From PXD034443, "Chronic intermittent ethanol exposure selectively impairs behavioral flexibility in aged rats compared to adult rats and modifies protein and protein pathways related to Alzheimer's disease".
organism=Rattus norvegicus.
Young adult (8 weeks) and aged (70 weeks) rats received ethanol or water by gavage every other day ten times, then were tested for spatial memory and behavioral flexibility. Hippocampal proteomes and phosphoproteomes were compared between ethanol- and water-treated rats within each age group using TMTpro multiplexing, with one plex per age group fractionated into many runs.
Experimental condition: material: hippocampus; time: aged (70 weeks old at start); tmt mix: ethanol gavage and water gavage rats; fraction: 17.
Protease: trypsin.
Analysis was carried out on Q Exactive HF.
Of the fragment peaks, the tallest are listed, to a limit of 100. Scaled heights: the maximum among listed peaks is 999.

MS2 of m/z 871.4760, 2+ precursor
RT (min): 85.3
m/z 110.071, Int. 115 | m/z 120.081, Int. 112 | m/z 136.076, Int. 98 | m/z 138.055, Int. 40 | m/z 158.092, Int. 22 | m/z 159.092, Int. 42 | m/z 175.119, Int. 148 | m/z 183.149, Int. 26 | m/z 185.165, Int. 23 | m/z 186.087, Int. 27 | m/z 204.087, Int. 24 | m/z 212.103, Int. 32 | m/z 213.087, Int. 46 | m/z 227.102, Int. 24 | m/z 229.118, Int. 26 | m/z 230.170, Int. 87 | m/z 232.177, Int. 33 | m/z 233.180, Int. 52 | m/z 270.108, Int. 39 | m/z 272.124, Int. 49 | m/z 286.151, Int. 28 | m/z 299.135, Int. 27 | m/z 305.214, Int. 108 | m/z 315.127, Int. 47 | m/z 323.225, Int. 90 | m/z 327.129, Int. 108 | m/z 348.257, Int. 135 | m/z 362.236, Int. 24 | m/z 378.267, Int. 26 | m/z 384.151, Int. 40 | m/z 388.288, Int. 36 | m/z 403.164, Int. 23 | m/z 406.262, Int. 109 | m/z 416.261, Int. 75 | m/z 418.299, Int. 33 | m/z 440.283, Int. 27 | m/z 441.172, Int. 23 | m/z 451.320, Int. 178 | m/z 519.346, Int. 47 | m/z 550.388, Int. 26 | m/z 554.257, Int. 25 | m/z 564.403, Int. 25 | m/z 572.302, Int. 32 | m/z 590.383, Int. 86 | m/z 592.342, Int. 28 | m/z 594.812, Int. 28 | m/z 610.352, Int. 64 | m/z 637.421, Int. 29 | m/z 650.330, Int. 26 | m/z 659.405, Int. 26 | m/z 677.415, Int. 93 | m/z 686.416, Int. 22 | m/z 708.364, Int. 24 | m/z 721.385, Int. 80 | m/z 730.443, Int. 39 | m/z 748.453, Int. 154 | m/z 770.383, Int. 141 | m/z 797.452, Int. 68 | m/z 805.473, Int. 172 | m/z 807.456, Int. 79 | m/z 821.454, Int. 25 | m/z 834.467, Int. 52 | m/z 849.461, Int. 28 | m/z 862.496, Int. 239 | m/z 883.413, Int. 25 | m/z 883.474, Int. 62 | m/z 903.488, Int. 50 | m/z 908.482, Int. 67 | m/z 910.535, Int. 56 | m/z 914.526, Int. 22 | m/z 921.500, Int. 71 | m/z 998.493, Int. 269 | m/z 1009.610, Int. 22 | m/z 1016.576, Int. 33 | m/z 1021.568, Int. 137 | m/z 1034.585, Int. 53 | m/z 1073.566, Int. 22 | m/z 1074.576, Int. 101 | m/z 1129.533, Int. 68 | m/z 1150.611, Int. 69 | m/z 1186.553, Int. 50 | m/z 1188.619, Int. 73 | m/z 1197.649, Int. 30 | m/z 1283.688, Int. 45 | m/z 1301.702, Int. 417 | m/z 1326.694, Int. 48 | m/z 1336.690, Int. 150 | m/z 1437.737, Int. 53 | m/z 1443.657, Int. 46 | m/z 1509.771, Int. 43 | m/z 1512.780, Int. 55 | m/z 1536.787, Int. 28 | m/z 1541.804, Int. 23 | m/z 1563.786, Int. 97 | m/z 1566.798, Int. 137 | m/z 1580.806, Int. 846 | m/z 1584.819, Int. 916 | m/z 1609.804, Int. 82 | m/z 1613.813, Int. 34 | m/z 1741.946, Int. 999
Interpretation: [TMTpro]-TWELSLYELQR (99%)
Backbone bonds with an ion: 9 of 10 | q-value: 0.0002 | Protein match: E3 ubiquitin-protein ligase RING2 (Rnf2, Q4KLY4) | Position in protein: 16-26 | Protein's organism: Rattus norvegicus
Annotated peaks:
136.076 imm Y
158.092 y(1)-NH3
159.092 imm W
175.119 y(1)
286.151 y(2)-NH3
305.214 intact tag
378.267 a(1)
406.262 b(1)
416.261 y(3)
592.342 b(2)
708.364 y(5)
721.385 b(3)
821.454 y(6)
834.467 b(4)
903.488 b(5)-H2O
908.482 y(7)
921.500 b(5)
1016.576 b(6)-H2O
1021.568 y(8)
1034.585 b(6)
1150.611 y(9)
1197.649 b(7)
1326.694 b(8)
1336.690 y(10)
1741.946 p